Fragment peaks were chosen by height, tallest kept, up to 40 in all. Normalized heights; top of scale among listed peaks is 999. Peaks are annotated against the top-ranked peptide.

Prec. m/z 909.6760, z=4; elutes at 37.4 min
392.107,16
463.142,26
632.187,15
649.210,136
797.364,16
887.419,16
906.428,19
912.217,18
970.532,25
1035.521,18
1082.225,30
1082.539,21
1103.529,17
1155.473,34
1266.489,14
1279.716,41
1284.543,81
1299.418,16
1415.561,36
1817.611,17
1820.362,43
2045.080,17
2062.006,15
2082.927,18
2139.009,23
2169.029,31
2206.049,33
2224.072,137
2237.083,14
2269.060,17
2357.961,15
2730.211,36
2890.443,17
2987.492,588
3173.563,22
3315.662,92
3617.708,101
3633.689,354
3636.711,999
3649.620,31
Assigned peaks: 970.532: y8 | 1279.716: y11 +PLV | 2045.080: y17 | 2890.443: y23 | 2987.492: y24 +P | 3173.563: y26 +AD | 1082.225: y27^3 +A | 3315.662: y28 +A | 392.107: b3 +C[+57.0215]C[+57.0215]A | 463.142: b4 +A | 649.210: b6 +AD
Peptide: C[+57.0215]C[+57.0215]AAADPH[+57.0215]EC[+57.0215]YAKVFDEFKPLVEEPQNLIK, less likely; alternatively C[+57.0215]C[+57.0215]AAADPHEC[+57.0215]YAK[+57.0215]VFDEFKPLVEEPQNLIK, less likely; alternatively C[+57.0215]C[+57.0215]AAADPHE[+57.0215]C[+57.0215]YAKVFDEFKPLVEEPQNLIK, less likely

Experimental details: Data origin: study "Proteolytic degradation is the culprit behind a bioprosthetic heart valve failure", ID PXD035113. The analysed material came from Homo sapiens. The proteins had been digested by trypsin. Data acquired on maXis.